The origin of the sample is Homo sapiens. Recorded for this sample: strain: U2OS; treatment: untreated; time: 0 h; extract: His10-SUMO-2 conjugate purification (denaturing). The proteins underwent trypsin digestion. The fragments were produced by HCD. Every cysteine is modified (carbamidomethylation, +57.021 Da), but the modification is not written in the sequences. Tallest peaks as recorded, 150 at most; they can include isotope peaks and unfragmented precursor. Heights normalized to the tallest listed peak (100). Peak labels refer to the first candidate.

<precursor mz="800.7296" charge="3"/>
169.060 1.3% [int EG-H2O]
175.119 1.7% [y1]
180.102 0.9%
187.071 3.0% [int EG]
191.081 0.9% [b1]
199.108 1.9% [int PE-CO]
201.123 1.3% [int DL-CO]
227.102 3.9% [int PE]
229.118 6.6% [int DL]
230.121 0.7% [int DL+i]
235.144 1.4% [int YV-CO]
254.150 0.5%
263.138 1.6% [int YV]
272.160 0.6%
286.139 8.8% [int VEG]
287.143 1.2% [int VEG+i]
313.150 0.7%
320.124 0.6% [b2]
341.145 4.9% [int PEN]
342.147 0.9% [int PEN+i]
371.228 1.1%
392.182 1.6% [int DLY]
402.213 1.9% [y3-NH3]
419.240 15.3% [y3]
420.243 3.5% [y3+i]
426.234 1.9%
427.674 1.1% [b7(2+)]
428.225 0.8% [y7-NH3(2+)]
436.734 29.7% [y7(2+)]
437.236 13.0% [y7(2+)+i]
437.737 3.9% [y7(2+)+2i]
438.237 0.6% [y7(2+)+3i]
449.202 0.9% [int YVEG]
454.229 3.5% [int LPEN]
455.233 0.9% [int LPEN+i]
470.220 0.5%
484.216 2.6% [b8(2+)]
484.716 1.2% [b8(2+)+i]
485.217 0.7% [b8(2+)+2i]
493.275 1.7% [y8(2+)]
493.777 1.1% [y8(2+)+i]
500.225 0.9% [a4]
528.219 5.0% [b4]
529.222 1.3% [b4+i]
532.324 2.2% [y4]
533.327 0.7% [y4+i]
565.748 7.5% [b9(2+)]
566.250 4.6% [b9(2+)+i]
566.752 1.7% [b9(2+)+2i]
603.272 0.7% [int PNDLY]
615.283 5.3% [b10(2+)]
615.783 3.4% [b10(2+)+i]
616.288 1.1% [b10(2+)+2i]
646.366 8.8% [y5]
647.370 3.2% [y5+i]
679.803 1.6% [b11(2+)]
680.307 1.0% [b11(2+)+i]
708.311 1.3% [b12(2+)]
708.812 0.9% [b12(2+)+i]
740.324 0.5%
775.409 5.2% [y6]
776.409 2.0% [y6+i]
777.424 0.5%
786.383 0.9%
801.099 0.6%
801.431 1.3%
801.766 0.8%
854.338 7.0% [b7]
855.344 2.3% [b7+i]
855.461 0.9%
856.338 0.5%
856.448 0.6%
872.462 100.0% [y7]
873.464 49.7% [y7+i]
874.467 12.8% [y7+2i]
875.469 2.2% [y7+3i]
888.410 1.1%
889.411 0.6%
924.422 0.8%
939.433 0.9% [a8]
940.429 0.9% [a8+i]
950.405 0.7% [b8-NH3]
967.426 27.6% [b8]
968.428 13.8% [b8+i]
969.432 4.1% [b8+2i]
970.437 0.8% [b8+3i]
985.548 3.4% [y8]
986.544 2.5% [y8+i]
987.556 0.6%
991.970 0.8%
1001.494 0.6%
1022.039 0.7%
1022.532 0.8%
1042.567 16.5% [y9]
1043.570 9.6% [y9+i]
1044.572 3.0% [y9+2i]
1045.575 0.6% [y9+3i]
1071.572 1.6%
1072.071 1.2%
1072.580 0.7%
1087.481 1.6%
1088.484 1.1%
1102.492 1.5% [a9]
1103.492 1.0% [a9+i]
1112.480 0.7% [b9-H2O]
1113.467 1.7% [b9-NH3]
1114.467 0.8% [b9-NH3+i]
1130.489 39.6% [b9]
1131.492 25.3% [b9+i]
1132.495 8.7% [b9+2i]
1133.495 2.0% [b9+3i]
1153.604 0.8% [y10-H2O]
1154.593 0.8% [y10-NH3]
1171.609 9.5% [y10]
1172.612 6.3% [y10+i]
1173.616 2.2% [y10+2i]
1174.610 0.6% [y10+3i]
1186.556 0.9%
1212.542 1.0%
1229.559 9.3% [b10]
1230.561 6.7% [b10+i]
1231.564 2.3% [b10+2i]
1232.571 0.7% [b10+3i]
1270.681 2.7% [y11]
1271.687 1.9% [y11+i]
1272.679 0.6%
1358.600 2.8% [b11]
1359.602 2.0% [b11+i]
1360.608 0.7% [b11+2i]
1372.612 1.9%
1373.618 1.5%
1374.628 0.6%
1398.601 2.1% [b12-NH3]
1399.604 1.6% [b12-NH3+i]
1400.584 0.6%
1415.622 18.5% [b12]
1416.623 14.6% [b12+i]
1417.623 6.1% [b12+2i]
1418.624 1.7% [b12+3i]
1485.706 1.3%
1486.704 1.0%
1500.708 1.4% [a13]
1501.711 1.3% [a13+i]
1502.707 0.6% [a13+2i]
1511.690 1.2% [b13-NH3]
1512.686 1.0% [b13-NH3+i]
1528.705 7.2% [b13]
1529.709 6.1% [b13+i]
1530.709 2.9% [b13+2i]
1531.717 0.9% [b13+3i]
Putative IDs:
  [+43.0058]-FEAHPNDLYVEGLPENIPFR 99%
Modifications: carbamylation on the N-terminus
Elemental formula: C110H158N28O33
Precursor mass error: +5.1 ppm
Cleavages seen: 15 of 19
From protein: General transcription factor II-I (GTF2I, P78347)
Position in protein: 495-514
Order not shown by the fragments: A3-H4, P5-D7, P18-F19